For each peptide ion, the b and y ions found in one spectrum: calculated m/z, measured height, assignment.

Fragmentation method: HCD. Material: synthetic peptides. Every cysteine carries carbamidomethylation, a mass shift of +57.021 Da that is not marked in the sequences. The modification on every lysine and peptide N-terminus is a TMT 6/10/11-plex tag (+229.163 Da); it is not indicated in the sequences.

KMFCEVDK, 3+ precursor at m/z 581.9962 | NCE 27
294.218[14] "b1++"
359.738[27] "b2++"
376.276[69] "y1+"
433.272[40] "b3++"
440.226[7] "y5++"
491.303[44] "y2+"
513.287[38] "b4++"
577.809[100] "b5++"
587.428[5] "b1+"
590.371[38] "y3+"
627.343[44] "b6++"
684.856[79] "b7++"
719.414[25] "y4+"
865.537[5] "b3+"
879.444[16] "y5+"
1026.513[8] "y6+"

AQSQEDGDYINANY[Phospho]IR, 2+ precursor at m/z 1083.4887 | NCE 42
175.119[77] "y1+"
288.203[14] "y2+"
301.207[100] "b1+"
429.266[70] "b2+"
516.298[28] "b3+"
531.233[13] "y3+"
644.357[25] "b4+"
645.276[9] "y4+"
716.313[22] "y5+"
773.399[15] "b5+"
830.356[14] "y6+"
888.426[28] "b6+"
943.440[7] "y7+"
945.448[6] "b7+"
1060.474[61] "b8+"
1106.503[29] "y8+"
1221.530[2] "y9+"
1223.538[17] "b9+"
1278.551[15] "y10+"
1336.622[4] "b10+"
1450.665[4] "b11+"

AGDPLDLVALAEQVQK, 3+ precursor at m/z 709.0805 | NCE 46
301.207[3] "b1+"
358.229[2] "b2+"
376.276[23] "y1+"
473.256[60] "b3+"
504.334[26] "y2+"
570.308[17] "b4+"
603.403[13] "y3+"
683.393[6] "b5+"
731.461[4] "y4+"
798.419[100] "b6+"
860.504[5] "y5+"
911.504[28] "b7+"
931.541[4] "y6+"
1010.572[5] "b8+"
1081.609[5] "b9+"

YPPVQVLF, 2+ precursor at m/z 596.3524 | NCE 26
166.086[3] "y1+"
279.170[17] "y2+"
393.234[5] "b1+"
490.286[5] "b2+"
686.407[48] "b4+"
814.466[100] "b5+"
913.534[64] "b6+"
1026.619[2] "b7+"

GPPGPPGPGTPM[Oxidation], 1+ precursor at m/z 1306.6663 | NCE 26
384.244[3] "b2+"
518.228[2] "y5+"
538.319[13] "b4+"
635.371[12] "b5+"
672.302[3] "y7+"
769.355[28] "y8+"
789.446[24] "b7+"
826.376[8] "y9+"
886.498[2] "b8+"
923.429[12] "y10+"
943.520[8] "b9+"
1020.482[100] "y11+"
1044.568[97] "b10+"

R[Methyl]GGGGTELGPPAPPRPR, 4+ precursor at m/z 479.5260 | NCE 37
175.119[3] "y1+"
263.166[1] "y4++"
272.172[4] "y2+"
296.512[2] "y8+++"
311.693[20] "y5++"
347.211[1] "y6++"
365.214[5] "b6++"
395.738[9] "y7++"
429.735[60] "b7++"
444.264[12] "y8++"
472.775[17] "y9++"
486.277[16] "b8++"
514.788[100] "b9++"
525.326[7] "y4+"
529.317[8] "y10++"
563.314[5] "b10++"
593.838[2] "y11++"
611.841[1] "b11++"
622.378[17] "y5+"
647.359[3] "b12++"
693.415[4] "y6+"
790.468[12] "y7+"
858.463[6] "b7+"
1028.569[3] "b9+"

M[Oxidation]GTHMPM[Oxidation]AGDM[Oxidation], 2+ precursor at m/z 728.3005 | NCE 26
166.053[6] "y1+"
338.102[3] "y3+"
402.191[3] "b5++"
409.139[9] "y4+"
524.235[21] "b7++"
535.275[5] "b3+"
559.753[19] "b8++"
588.264[10] "b9++"
645.778[54] "b10++"
653.227[69] "y6+"
672.334[32] "b4+"
784.267[12] "y7+"
803.374[100] "b5+"
1047.462[6] "b7+"

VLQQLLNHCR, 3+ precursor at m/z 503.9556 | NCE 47
175.119[21] "y1+"
236.608[6] "y3++"
293.629[2] "y4++"
329.239[100] "b1+"
335.150[18] "y2+"
442.323[87] "b2+"
472.209[13] "y3+"
570.381[49] "b3+"
586.251[19] "y4+"
698.440[16] "b4+"
699.336[13] "y5+"
811.524[1] "b5+"
812.420[4] "y6+"